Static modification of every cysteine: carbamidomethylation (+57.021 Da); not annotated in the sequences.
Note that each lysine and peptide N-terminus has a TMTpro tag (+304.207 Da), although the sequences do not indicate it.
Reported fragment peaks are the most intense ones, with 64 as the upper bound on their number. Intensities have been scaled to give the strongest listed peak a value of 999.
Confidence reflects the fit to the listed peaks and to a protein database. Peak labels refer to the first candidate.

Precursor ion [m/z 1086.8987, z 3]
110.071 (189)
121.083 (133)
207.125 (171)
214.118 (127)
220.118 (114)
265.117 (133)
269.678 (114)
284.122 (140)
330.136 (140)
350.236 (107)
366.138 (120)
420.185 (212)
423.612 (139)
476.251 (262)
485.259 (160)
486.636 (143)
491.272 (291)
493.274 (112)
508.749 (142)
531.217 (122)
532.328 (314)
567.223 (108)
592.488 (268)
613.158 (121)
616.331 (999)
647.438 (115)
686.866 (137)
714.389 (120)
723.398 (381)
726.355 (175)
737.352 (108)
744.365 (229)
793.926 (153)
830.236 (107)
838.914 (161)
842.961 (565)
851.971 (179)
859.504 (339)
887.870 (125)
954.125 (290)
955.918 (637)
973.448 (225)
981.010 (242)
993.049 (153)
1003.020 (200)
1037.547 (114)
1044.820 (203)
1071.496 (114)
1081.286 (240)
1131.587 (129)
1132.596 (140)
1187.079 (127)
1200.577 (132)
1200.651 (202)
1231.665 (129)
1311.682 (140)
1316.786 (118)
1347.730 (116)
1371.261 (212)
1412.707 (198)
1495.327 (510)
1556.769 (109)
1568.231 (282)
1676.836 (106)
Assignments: [(616.33, "b8++"), (842.96, "b13-H2O++"), (723.40, "b10++"), (981.01, "b15++"), (744.37, "y6"), (420.19, "y3"), (1200.65, "b19++"), (110.07, "imm(H)"), (851.97, "b13++"), (726.36, "y6-H2O"), (485.26, "int(EEIL)"), (793.93, "b12-NH3++"), (508.75, "b6-NH3++"), (1132.60, "b7"), (265.12, "y2-H2O"), (1231.67, "b8"), (531.22, "y4-NH3"), (714.39, "b10-H2O++"), (1347.73, "b22-NH3++"), (1037.55, "b16++"), (1556.77, "y13")]
Call: REEEANVVLTGTVEEILNVDPVQHTY (fairly confident)
Formula: C136[13C]7H229N35[15N]2O49
Intensity explained: 37%
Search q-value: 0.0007
Taxon: Homo sapiens
Neutral mass: 3257.674 Da
Cleavage: one end was not made by the enzyme
Stretches of unproven order: R1-V7, L9-T10, G11-V13, L17-V19, P21-Q23, H24-Y26

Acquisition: Species sampled: Homo sapiens. Conditions of this sample: run type: fraction series; material: spinal cord tissue; extract: high-pH reversed-phase peptide fraction; fraction: 58. Proteins were subjected to digestion with trypsin. Instrument and fragmentation method: Orbitrap Astral, HCD.